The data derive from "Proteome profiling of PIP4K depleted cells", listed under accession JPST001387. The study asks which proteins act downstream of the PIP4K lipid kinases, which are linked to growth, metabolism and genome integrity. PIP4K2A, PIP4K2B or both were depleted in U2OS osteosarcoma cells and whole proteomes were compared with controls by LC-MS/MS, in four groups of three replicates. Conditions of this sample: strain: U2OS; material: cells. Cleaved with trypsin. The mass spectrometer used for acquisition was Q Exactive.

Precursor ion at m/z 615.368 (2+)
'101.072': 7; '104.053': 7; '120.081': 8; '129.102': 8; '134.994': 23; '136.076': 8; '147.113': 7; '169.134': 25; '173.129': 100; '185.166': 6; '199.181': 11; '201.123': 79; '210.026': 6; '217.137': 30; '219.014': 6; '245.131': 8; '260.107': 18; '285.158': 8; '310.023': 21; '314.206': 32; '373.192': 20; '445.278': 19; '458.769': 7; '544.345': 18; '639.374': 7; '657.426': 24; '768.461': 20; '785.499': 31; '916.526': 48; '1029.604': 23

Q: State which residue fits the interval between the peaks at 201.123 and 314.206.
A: A gap of 113.083 fits leucine or isoleucine (L/I), residue mass 113.084.

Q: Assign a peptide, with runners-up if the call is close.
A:
1. SIIMQIVNALK [99%]

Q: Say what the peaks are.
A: y1+ = 147.113, y4+ = 445.278, y5+ = 544.345, y6+ = 657.426, y7+ = 785.499, y8+ = 916.526, y8++ = 458.769, y9+ = 1029.604, b2+ = 201.123, b3+ = 314.206, y1-H2O+ = 129.102, y7-NH3+ = 768.461, a2+ = 173.129, internal IM-CO = 217.137, internal IM = 245.131, internal MQ = 260.107, internal VNA = 285.158, internal IMQ = 373.192, imm. Q = 101.072, imm. M = 104.053

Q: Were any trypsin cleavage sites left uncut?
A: There are none.

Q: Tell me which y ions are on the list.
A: y1, y4, y5, y6, y7, y8 and y9.